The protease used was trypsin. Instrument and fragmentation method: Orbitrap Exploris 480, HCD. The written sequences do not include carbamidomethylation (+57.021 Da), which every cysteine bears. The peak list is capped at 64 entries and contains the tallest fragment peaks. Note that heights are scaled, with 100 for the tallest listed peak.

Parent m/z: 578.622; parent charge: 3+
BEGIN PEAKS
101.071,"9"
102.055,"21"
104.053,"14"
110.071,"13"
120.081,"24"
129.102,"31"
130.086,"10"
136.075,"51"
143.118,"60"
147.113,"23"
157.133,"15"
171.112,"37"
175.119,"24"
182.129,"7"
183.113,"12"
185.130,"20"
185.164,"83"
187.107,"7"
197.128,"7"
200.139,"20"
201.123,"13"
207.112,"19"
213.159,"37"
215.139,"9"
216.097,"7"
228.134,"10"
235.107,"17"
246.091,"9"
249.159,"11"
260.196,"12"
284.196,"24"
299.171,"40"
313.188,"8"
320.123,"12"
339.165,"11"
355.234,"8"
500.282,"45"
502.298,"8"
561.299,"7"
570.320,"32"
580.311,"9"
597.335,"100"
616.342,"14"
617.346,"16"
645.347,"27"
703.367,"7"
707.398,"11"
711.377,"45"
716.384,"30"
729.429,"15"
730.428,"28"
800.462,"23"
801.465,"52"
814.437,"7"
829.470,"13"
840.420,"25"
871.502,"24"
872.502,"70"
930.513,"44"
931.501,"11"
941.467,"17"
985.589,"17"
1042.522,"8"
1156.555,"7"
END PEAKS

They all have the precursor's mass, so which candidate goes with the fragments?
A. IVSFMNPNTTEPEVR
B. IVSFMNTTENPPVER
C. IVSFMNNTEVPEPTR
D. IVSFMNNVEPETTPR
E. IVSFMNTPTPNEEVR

Chosen: B (IVSFMNTTENPPVER). Looking at matched b and y ions, we get 5 for A, 10 for B, 4 for C, 4 for D and 5 for E.

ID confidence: 99%
Peak labels:
y5: 597.335
a2: 185.164
y4: 500.282
y6: 711.377
y5 2+: 299.171
b2: 213.159
y7: 840.420
y1: 175.119
imm(F): 120.081
imm(E): 102.055
y8: 941.467
imm(M): 104.053
y5-NH3: 580.311
y9: 1042.522
y10: 1156.555
Looks chimeric with: GIIAALNANGIK (2+, m/z 577.85): y1 147.113, b2 171.112, y2 260.196, b3 284.196, b4 355.234, y5 502.298, y6 616.342, y7 729.429, y8 800.462, y9 871.502